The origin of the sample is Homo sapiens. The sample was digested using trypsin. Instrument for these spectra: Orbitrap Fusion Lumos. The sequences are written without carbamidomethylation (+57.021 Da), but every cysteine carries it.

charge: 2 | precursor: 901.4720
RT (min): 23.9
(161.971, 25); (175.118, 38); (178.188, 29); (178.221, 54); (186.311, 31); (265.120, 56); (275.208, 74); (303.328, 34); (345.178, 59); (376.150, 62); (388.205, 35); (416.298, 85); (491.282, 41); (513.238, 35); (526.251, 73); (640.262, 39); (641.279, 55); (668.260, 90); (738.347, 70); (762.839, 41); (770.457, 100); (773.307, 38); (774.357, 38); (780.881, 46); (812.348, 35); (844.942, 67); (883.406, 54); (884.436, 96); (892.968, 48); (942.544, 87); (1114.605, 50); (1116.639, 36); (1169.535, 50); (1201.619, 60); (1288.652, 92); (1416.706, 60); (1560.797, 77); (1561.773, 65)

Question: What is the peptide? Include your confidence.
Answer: LKGSGASSGDTAPAADKLR
Estimated confidence: secure, 99%

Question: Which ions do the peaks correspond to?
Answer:
175.118 y1
416.298 y3
770.457 y7
780.881 y17++
844.942 y18++
892.968 precursor-NH3++
942.544 y9
1114.605 y11
1201.619 y12
1288.652 y13
1416.706 y15

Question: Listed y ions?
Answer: y1, y3, y7, y9, y11, y12, y13, y15, y17 and y18.

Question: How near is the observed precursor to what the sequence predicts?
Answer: theoretical_mz=901.4738; error=-2.0 ppm.